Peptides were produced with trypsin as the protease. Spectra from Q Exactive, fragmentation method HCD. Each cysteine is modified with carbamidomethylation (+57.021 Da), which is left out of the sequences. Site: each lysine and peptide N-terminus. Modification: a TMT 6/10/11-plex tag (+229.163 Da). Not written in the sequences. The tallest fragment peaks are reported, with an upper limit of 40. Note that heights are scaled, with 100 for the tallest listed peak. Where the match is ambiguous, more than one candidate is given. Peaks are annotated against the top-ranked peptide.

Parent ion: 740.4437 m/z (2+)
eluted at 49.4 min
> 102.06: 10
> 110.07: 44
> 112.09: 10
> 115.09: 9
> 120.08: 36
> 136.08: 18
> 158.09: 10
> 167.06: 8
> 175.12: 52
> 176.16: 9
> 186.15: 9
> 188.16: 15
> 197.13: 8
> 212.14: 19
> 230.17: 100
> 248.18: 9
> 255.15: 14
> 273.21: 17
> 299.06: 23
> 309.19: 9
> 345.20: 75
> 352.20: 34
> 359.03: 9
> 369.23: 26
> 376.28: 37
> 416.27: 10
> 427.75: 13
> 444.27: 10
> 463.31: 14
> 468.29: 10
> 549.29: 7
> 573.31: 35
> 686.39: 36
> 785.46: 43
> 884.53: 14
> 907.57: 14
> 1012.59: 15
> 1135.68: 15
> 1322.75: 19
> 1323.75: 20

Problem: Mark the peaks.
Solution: y1 = 175.12 | y3 = 369.23 | y4 = 468.29 | y8 = 907.57 | y10 = 1135.68 | b1 = 345.20 | b2 = 444.27 | b3 = 573.31 | b4 = 686.39 | b5 = 785.46 | b6 = 884.53 | b7 = 1012.59 | y1-NH3 = 158.09 | y2-NH3 = 255.15 | y3-NH3 = 352.20 | a2 = 416.27 | int VP = 197.13 | Imm-E = 102.06 | Imm-R-NH3 = 112.09 | tag ion = 230.17

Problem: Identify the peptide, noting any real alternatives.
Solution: DVELVVQVPPR, 99%

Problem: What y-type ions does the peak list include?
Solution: y1, y3, y4, y8 and y10.

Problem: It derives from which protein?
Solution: Hemicentin-2 (Hmcn2, A2AJ76), residues 964 to 974.